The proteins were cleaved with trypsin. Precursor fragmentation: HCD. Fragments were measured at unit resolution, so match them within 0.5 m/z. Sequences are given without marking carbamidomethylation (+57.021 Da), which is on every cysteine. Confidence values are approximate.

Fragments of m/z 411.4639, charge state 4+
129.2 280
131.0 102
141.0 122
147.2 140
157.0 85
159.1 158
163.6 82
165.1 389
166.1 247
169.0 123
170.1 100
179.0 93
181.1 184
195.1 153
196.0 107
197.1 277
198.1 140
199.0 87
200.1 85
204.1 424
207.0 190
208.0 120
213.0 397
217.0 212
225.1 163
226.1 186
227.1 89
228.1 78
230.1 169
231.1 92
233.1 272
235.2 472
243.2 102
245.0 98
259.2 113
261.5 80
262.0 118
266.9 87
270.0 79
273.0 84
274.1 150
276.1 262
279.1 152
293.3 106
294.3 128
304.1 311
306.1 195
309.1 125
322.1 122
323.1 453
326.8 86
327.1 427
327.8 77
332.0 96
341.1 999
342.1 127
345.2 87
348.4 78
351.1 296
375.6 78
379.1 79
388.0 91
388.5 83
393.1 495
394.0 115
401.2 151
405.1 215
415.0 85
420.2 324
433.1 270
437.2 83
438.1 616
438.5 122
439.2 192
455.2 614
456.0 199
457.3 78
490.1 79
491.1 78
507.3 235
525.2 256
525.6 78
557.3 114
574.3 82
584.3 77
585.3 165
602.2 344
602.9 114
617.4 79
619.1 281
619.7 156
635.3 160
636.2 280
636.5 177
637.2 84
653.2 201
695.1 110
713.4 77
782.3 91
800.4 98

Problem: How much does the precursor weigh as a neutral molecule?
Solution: The neutral mass is 1641.826 Da, from (m/z − 1.00728) × 4.

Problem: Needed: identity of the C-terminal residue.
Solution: K, that is, lysine.

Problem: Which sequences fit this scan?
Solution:
1. KPDNFQLFQSPHGK, 99%

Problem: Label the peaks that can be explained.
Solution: [(204.1, "y2"), (438.1, "y4"), (525.2, "y5"), (653.2, "y6"), (327.1, "y6++"), (800.4, "y7"), (457.3, "y8++"), (226.1, "b2"), (455.2, "b4"), (602.2, "b5"), (420.2, "y4-H2O"), (584.3, "b5-H2O"), (713.4, "b6-NH3"), (323.1, "y3-H2O or b3-H2O"), (341.1, "y3 or b3"), (456.0, "b4 iso1")]

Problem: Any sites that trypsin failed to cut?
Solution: No.

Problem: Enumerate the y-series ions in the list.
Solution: y2, y4, y5, y6, y7 and y8.